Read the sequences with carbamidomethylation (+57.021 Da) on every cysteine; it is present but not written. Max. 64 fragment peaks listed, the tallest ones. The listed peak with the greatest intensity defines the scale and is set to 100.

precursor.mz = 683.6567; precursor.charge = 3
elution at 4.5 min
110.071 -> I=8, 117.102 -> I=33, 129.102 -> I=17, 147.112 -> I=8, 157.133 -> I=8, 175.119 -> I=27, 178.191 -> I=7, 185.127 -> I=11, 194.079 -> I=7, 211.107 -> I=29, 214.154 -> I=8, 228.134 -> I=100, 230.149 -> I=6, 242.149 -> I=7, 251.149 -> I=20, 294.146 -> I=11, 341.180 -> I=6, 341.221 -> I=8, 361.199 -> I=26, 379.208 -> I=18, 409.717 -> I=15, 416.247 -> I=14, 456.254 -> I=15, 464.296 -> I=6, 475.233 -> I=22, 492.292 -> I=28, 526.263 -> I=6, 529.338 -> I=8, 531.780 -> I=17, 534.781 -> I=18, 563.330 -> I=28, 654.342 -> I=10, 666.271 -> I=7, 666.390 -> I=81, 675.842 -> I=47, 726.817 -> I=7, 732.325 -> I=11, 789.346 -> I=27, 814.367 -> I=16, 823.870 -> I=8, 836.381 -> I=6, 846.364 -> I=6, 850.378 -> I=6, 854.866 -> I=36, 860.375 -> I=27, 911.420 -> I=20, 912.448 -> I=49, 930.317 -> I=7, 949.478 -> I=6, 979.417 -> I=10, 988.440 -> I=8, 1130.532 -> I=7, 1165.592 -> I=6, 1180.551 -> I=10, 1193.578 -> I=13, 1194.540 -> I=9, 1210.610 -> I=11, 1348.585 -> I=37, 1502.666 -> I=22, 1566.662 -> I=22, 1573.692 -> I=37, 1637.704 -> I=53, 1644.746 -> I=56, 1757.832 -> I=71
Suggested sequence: VQIAANEETQEREEQM[Oxidation]K, 99%
Modifications: oxidation on M16; Formula: C82H137N25O34S; Monoisotopic mass: 2047.9480 Da; Error: +0.1 ppm; Intensity explained: 39%; Bonds covered: 10 of 16; Measured neutral mass: 2047.948 Da; Residues whose order the peaks leave open: V1-Q2, T9-E11, R12-E14
Identified fragments: 129.102 [y1-H2O] | 147.112 [y1] | 211.107 [b2-NH3] | 228.134 [b2] | 230.149 [y2-CH4SO] | 294.146 [y2] | 341.221 [b3] | 726.817 [y11^2] | 814.367 [b14^2] | 836.381 [y6] | 846.364 [y14-NH3^2] | 854.866 [y14^2] | 911.420 [y15^2] | 1194.540 [y9] | 1502.666 [y12-CH4SO] | 1566.662 [y12] | 1637.704 [y13] | 1644.746 [y14-CH4SO] | 1757.832 [y15-CH4SO]

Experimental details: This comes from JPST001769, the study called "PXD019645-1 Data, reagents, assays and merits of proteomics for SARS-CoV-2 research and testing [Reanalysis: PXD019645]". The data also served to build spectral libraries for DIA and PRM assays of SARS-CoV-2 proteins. Cleaved with trypsin. Measured on Orbitrap Fusion Lumos.